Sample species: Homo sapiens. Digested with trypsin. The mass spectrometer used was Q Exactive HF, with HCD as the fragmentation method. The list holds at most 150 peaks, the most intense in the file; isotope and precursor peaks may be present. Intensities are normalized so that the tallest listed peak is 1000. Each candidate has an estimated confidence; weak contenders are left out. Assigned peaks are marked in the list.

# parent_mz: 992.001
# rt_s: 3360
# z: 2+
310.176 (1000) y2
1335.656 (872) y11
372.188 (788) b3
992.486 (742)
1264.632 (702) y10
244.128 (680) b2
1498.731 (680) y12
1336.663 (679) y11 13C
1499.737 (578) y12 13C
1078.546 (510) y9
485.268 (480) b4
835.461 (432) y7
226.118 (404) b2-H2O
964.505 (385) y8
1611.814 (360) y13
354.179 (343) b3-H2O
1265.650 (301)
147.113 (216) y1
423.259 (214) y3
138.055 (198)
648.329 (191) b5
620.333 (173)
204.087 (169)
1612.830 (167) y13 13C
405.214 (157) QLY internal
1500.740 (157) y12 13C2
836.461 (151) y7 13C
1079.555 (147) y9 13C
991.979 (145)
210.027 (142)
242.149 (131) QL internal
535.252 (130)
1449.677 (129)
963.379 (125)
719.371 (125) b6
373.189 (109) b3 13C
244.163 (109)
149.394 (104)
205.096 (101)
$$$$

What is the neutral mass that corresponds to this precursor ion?
The neutral mass is 1981.987 Da, from (m/z − 1.00728) × 2.

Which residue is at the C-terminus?
Lysine, K.

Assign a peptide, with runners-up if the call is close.
DKQLYAWNEGNQIIYK - 0.99

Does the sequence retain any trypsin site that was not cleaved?
1, namely after K2.

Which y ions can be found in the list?
y1, y2, y3, y7, y8, y9, y10, y11, y12 and y13.